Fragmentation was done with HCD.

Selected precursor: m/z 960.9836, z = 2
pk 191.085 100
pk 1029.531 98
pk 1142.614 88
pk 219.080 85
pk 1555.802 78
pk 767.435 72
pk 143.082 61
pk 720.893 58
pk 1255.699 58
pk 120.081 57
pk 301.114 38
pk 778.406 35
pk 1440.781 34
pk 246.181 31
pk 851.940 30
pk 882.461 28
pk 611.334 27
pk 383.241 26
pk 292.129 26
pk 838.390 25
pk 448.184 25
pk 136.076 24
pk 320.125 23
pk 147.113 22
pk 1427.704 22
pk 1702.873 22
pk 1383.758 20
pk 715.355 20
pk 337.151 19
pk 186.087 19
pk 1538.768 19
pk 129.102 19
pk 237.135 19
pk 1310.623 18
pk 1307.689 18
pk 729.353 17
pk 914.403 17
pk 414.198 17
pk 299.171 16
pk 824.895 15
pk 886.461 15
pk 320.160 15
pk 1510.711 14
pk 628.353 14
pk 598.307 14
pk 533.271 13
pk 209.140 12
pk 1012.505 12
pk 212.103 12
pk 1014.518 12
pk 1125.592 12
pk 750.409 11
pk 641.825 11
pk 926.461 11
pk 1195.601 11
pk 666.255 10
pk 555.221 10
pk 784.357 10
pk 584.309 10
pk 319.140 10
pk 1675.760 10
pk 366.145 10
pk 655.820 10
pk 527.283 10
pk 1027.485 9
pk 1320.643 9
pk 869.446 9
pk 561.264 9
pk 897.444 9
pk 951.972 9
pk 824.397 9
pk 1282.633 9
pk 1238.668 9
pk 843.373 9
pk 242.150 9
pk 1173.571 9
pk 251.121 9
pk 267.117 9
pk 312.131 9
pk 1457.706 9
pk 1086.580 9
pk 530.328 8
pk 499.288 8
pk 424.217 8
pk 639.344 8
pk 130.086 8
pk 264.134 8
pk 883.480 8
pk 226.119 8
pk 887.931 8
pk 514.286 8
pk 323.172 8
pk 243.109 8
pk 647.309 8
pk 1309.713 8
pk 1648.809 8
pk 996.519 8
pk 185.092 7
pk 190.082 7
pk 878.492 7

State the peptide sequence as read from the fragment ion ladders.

Converting the precursor at m/z 960.9836 (2+) to neutral mass gives 1919.953 Da.

y series, read from the C-terminus, starting from water plus a proton (19.018):
y1 147.113: +128.095 = K
y2 246.181: +99.068 = V
y3 383.241: +137.060 = H
y4 514.286: +131.045 = M
y5 611.334: +97.048 = P
y6 767.435: +156.101 = R
y7 882.461: +115.026 = D
y8 1029.531: +147.070 = F
y9 1142.614: +113.083 = L/I
y10 1255.699: +113.085 = L/I
y11 1383.758: +128.059 = Q
y12 1440.781: +57.023 = G
y13 1555.802: +115.021 = tentatively D
y14 1702.873: +147.071 = F
Delta mass, final y ion to intact peptide (MH+): 218.09 = possibly A + F, or A + M(+15.99), or M + S

b ions read from the N-terminal end; the starting point is a proton (1.007):
b2 219.080: +218.073 = possibly A + M(+15.99), or M + S
b3 366.145: +147.065 = F
b? 666.255: +300.110 = possibly H + Y, or N + W
b? 1310.623: +644.368 = residues not identified by this step
b? 1675.760: +365.137 = residues not identified by this step
From the last b ion up to MH+ less water: 227.19 = residues not identified by this step

That gives <gap 218.073>F<gap 115.021>GQLLFDRPMHVK; these steps do not settle the rest. Any L could be I.

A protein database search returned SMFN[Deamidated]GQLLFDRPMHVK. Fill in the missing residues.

SM accounts for the 218.073 gap (calc. 218.073).
N[Deamidated] accounts for the 115.021 gap (calc. 115.027).
The peptide's calculated mass is 1919.939 Da.

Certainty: 0.90
Peak labels: {"147.113": "y1+", "246.181": "y2+", "383.241": "y3+", "514.286": "y4+", "611.334": "y5+", "767.435": "y6+", "882.461": "y7+", "1029.531": "y8+", "1142.614": "y9+", "1255.699": "y10+", "628.353": "y10++", "1383.758": "y11+", "1440.781": "y12+", "720.893": "y12++", "1555.802": "y13+", "778.406": "y13++", "1702.873": "y14+", "851.940": "y14++", "219.080": "b2+", "366.145": "b3+", "666.255": "b6+", "1310.623": "b11+", "655.820": "b11++", "1675.760": "b14+", "838.390": "b14++", "887.931": "b15++", "129.102": "y1-H2O+", "130.086": "y1-NH3+", "750.409": "y6-NH3+", "1012.505": "y8-NH3+", "1125.592": "y9-NH3+", "1238.668": "y10-NH3+", "1538.768": "y13-NH3+", "191.085": "a2+", "1282.633": "a11+", "951.972": "prec-H2O++", "186.087": "int(GQ)", "209.140": "int(HV-CO)", "237.135": "int(HV)", "242.150": "int(QL)", "299.171": "int(GQL)", "301.114": "int(N[Deamidated]GQ)", "320.125": "int(FN[Deamidated]G)", "414.198": "int(N[Deamidated]GQL)", "448.184": "int(FN[Deamidated]GQ)", "120.081": "imm. F"}